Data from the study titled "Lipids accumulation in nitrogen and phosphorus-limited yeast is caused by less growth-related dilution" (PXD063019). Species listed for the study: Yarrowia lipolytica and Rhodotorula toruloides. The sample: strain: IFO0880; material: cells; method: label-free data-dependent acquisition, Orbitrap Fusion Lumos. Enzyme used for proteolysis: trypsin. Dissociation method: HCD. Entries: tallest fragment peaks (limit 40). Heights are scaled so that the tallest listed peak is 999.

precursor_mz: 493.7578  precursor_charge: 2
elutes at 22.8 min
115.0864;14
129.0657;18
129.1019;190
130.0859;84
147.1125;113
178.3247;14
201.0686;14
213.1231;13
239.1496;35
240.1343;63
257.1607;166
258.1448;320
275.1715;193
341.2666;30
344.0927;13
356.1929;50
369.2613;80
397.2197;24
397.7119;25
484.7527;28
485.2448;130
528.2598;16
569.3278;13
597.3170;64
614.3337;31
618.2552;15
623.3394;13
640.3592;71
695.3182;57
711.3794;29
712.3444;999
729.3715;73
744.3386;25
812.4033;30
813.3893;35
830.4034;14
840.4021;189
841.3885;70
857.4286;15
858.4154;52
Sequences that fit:
* RLVC[+125.0477]DQK, probability 99%
Molecular formula: C41H71N13O13S; Mass error: -0.5 ppm; Intensity explained: 79%; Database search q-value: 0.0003; Observed mass: 985.501 Da
Explained peaks:
y1-H2O	129.1019
y1-NH3	130.0859
y1	147.1125
y2-H2O	257.1607
y2-NH3	258.1448
y2	275.1715
a3	341.2666
int C[+125.0477]D	344.0927
b3	369.2613
parent-H2O^2	484.7527
parent-NH3^2	485.2448
b4	597.3170
y4	618.2552
b5-NH3	695.3182
b5	712.3444
y6-H2O	812.4033
y6	830.4034
b6	840.4021